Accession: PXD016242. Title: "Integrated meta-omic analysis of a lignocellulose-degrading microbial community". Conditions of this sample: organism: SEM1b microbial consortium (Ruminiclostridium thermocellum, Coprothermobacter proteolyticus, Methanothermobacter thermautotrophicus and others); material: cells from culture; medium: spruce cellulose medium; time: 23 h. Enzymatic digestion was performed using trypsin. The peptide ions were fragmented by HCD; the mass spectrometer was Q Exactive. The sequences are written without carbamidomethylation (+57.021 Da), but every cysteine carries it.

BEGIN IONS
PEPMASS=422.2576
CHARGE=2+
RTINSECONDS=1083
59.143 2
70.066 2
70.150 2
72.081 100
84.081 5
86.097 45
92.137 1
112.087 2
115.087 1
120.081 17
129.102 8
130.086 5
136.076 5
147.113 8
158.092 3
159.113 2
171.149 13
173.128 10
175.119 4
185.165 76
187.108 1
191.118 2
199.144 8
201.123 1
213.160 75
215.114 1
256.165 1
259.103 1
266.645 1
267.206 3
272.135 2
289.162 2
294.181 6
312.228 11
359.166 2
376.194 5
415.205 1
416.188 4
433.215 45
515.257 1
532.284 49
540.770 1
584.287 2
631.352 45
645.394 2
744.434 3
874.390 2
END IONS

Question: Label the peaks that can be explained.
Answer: y(1) +R 175.119; y(3) +GG 289.162; y(4) +S 376.194; y(5) +G 433.215; y(6) +V 532.284; y(6)^2 266.645; y(7) +V 631.352; y(8) +L 744.434; b(2) +VL 213.160; b(3) +V 312.228; y(1)-NH3 158.092; y(2)-NH3 215.114; y(3)-NH3 272.135; y(4)-NH3 359.166; y(5)-H2O 415.205; y(5)-NH3 416.188; y(6)-NH3 515.257; a(2) 185.165; int. VV-CO 171.149; int. VV 199.144; int. VVG 256.165; int. GSGG 259.103; Imm-V 72.081; Imm-L/I 86.097; Imm-R-NH3 112.087

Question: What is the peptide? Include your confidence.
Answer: {"VLVVGSGGR": "99%"}

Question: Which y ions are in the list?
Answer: y1, y3, y4, y5, y6, y7 and y8.